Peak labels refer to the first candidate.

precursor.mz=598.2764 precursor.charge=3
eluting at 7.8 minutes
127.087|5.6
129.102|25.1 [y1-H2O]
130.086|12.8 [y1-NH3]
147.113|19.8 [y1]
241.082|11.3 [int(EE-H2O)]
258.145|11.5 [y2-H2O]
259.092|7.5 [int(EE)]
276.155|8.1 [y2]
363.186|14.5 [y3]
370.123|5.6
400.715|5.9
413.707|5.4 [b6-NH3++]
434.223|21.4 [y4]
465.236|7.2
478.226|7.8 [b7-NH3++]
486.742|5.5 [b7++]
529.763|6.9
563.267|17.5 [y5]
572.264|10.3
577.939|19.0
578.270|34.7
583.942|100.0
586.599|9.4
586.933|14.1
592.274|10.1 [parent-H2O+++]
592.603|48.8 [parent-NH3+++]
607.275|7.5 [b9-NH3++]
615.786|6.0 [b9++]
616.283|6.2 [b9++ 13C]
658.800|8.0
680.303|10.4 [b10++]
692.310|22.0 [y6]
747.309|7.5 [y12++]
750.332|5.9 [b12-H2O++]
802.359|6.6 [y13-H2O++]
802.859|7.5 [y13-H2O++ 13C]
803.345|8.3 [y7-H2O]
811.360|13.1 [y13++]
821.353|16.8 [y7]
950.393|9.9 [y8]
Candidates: {"[+43.0058]-KKREEEEEEEASEK": "99%"}
Mods: carbamylation on the N-terminus
Chemical formula: C71H117N21O33
Theoretical neutral mass: 1791.8123 Da
Precursor mass error: -2.7 ppm
Explained intensity: 61%
Cleavages seen: 10 of 13
Source protein: Pre-mRNA-splicing factor ATP-dependent RNA helicase DHX16 (DHX16, O60231)

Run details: The sample analysed here came from Homo sapiens. Sample conditions: strain: LoVo. Proteolytic enzyme: trypsin. MS/MS fragmentation: HCD.